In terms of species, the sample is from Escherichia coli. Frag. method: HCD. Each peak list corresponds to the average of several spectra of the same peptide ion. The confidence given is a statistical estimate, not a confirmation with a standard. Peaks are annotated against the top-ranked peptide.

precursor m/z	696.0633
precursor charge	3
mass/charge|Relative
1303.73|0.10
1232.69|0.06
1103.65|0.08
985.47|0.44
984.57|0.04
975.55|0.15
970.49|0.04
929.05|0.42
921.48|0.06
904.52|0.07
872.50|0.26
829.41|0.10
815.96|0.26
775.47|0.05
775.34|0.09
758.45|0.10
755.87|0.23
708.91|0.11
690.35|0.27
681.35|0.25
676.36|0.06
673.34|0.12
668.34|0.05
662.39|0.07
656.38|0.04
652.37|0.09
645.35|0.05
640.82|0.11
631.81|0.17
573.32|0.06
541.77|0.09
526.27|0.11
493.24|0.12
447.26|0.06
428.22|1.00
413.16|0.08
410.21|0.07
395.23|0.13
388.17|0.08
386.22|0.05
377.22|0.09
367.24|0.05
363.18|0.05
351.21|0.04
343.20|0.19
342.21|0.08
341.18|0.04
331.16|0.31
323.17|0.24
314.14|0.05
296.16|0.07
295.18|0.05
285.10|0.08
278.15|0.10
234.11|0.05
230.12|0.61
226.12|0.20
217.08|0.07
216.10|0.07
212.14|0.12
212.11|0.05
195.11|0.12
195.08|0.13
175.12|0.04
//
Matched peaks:
- y4, 447.26
- y6 +SK, 662.39
- y7 +L, 775.47
- y8 +E, 904.52
- y9 +A, 975.55
- y10 +K, 1103.65
- y11 +E, 1232.69
- y12 +A, 1303.73
- y12++, 652.37
- y13++ +I, 708.91
- y14++ +V, 758.45
- y15++ +D, 815.96
- y16++ +I, 872.50
- y17++ +L, 929.05
- b2 +TQ, 230.12
- b3 +L, 343.20
- y18-NH3++, 984.57
- b2-H2O, 212.11
- internal LID, 342.21
Interpretation: TQLIDVIAEKAELSKTQAK (prob. 99%)
Mods: none
Molecular formula: C91H160N24O31
Organism: Escherichia coli